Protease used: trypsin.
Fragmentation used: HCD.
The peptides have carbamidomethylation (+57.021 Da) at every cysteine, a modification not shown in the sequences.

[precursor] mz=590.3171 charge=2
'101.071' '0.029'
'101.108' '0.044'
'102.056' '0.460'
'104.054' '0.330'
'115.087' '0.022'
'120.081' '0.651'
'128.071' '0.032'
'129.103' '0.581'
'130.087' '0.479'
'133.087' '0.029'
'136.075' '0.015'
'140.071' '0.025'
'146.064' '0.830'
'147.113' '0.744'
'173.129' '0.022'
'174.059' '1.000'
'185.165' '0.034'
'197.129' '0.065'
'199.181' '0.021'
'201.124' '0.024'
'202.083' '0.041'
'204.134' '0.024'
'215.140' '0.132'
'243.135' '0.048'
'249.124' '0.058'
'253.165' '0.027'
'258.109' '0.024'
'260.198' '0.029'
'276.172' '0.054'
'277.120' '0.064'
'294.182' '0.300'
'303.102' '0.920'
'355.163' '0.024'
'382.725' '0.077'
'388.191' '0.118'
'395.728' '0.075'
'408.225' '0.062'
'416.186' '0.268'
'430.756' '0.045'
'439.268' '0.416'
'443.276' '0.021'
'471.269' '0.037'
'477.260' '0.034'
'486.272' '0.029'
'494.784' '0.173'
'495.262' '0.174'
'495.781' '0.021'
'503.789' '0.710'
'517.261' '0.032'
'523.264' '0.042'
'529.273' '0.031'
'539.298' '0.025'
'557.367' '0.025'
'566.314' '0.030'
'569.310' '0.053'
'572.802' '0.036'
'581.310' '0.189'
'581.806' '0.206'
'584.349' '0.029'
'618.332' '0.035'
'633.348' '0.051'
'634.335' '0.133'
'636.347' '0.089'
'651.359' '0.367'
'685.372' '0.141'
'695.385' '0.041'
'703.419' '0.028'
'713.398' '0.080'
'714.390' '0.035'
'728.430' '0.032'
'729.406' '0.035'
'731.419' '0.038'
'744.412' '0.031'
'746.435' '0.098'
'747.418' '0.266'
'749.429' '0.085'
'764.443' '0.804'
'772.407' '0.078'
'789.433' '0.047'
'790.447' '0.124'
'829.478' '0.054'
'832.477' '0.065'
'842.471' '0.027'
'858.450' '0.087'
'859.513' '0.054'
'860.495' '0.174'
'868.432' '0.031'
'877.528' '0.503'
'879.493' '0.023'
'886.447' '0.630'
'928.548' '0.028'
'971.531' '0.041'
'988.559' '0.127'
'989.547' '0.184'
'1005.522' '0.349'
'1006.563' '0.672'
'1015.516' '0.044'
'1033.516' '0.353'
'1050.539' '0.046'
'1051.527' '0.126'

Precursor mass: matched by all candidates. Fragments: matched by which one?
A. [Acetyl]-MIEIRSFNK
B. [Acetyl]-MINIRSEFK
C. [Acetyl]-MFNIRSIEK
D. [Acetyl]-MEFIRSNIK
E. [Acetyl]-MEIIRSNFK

Best fit: E
The number of matched b and y ions is 15 for A, 8 for B, 7 for C, 10 for D and 20 for E.

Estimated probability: 0.99
Fragment assignments:
147.113	y1
294.182	y2
408.225	y3
495.262	y4
651.359	y5
764.443	y6
382.725	y6^2
877.528	y7
439.268	y7^2
1006.563	y8
503.789	y8^2
174.059	b1
303.102	b2
416.186	b3
529.273	b4
685.372	b5
772.407	b6
886.447	b7
1033.516	b8
517.261	b8^2
129.103	y1-18
130.087	y1-17
276.172	y2-18
633.348	y5-18
634.335	y5-17
746.435	y6-18
747.418	y6-17
859.513	y7-18
860.495	y7-17
430.756	y7-17^2
988.559	y8-18
989.547	y8-17
494.784	y8-18^2
868.432	b7-18
146.064	a1
388.191	a3
744.412	a6
858.450	a7
1005.522	a8
581.310	precursor-18^2
581.806	precursor-17^2
202.083	internal SN
215.140	internal EI-28
243.135	internal EI
471.269	internal IRSN
101.108	imm(K)
102.056	imm(E)
104.054	imm(M)
120.081	imm(F)